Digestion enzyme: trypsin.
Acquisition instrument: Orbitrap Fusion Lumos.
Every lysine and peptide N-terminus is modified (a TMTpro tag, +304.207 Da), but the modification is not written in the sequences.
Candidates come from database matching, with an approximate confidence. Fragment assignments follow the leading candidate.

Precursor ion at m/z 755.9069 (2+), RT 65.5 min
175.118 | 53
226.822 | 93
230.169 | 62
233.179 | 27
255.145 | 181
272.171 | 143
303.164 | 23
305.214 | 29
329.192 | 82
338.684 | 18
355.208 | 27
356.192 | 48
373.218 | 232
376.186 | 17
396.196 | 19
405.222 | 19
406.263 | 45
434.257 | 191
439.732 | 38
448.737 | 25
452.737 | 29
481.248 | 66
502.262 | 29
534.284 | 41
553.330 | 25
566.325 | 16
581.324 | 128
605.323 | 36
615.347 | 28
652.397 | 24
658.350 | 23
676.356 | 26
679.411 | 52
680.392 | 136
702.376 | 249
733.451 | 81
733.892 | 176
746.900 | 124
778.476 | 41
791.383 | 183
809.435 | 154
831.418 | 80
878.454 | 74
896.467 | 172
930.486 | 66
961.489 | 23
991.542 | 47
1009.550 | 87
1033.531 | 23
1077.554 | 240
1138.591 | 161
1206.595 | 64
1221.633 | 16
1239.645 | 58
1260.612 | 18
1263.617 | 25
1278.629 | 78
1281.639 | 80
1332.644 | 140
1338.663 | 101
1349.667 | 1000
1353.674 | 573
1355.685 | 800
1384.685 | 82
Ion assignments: y1 at 175.118 | y2 at 272.171 | y3 at 373.218 | y4 at 502.262 | y5 at 615.347 | y6 at 702.376 | y7 at 831.418 | y8 at 930.486 | y9 at 1077.554 | b1 at 434.257 | b2 at 581.324 | b3 at 680.392 | b4 at 809.435 | b5 at 896.467 | b6 at 1009.550 | b7 at 1138.591 | b8 at 1239.645 | y2-NH3 at 255.145 | y3-H2O at 355.208 | y3-NH3 at 356.192 | b5-H2O at 878.454 | b6-H2O at 991.542 | b8-H2O at 1221.633 | a1 at 406.263 | a2 at 553.330 | a3 at 652.397 | precursor-H2O 2+ at 746.900 | internal-FVE at 376.186 | whole tag at 305.214
Putative peptide: EFVESLETPR (99%)
Monoisotopic mass: 1509.8000 Da
Precursor error: -0.5 ppm
Intensity explained: 41%
Bonds covered: 9 of 9
Residues whose order the peaks leave open: none
Another precursor seems to contribute: NDAADLGAAGGM(ox)GGMGGMGGMM(ox) (3+, m/z 755.65): b2 at 534.284 | b3 at 605.323 | b4 at 676.356 | b5 at 791.383 | b7 at 961.489